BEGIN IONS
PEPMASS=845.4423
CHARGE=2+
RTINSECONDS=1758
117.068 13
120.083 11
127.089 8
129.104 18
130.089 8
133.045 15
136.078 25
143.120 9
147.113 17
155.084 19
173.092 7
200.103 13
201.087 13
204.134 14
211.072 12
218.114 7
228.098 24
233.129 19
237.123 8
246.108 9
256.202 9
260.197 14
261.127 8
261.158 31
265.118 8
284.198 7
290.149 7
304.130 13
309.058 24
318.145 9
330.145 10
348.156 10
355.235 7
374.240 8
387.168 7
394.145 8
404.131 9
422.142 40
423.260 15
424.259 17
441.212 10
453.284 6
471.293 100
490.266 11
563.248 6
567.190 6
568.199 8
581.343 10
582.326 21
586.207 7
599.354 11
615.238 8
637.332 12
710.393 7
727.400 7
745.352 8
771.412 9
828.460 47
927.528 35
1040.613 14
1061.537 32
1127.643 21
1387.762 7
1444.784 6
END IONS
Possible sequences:
- (cam)-STGPYSLVTQQPLGGK (moderate)
Precursor neutral mass: 1688.870 Da
Ions assigned: 117.07 (a1) | 130.09 (y1-NH3) | 136.08 (imm. Y) | 147.11 (y1) | 204.13 (y2) | 218.11 (a2) | 228.10 (b2-H2O) | 246.11 (b2) | 261.16 (y3) | 318.15 (internal GPY) | 330.15 (internal PYS-H2O) | 348.16 (internal PYS) | 374.24 (y4) | 471.29 (y5) | 563.25 (b5) | 582.33 (y6-NH3) | 599.35 (y6) | 745.35 (b7-H2O) | 828.46 (y8) | 927.53 (y9) | 1040.61 (y10) | 1127.64 (y11) | 1387.76 (y13) | 1444.78 (y14)

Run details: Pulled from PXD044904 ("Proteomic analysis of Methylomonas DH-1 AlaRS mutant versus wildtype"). Origin (species): Methylomonas sp. Recorded for this sample: strain: DH-1; material: cells; medium: nitrate mineral salts medium with 20% methane. Protease: trypsin. The instrument in this experiment was Q Exactive Plus; ions were fragmented by HCD.